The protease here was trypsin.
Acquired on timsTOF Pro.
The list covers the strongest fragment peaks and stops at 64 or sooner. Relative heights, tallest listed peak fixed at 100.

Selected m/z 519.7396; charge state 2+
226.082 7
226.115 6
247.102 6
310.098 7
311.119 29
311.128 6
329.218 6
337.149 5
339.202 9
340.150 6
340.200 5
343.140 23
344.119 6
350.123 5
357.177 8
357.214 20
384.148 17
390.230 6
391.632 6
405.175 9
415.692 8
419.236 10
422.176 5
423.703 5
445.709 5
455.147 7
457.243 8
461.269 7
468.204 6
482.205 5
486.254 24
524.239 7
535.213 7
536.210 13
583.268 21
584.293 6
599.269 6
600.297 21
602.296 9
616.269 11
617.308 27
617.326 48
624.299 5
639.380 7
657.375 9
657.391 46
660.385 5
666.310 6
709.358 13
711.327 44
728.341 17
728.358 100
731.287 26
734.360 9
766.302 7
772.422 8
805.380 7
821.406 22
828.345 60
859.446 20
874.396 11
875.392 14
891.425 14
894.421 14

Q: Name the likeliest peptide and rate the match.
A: KDIENQYE (strong, 95%)

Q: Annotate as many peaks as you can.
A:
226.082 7 ?
226.115 6 b2-H2O
247.102 6 ?
310.098 7 ?
311.119 29 ?
311.128 6 y2
329.218 6 a3
337.149 5 ?
339.202 9 b3-H2O
340.150 6 ?
340.200 5 ?
343.140 23 ?
344.119 6 ?
350.123 5 ?
357.177 8 internal IEN
357.214 20 b3
384.148 17 ?
390.230 6 ?
391.632 6 ?
405.175 9 ?
415.692 8 ?
419.236 10 ?
422.176 5 ?
423.703 5 ?
445.709 5 ?
455.147 7 ?
457.243 8 ?
461.269 7 ?
468.204 6 ?
482.205 5 ?
486.254 24 b4
524.239 7 ?
535.213 7 y4-H2O
536.210 13 ?
583.268 21 b5-NH3
584.293 6 ?
599.269 6 ?
600.297 21 b5
602.296 9 ?
616.269 11 ?
617.308 27 ?
617.326 48 ?
624.299 5 ?
639.380 7 ?
657.375 9 ?
657.391 46 ?
660.385 5 ?
666.310 6 ?
709.358 13 ?
711.327 44 b6-NH3
728.341 17 ?
728.358 100 b6
731.287 26 ?
734.360 9 ?
766.302 7 ?
772.422 8 ?
805.380 7 ?
821.406 22 ?
828.345 60 ?
859.446 20 ?
874.396 11 b7-NH3
875.392 14 ?
891.425 14 b7
894.421 14 ?

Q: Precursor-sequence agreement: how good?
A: Computed m/z 519.7406, giving -1.8 ppm error.

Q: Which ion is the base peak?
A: The signal at m/z 728.358 is annotated b6: the first 6 residues (KDIENQ), charge 1+.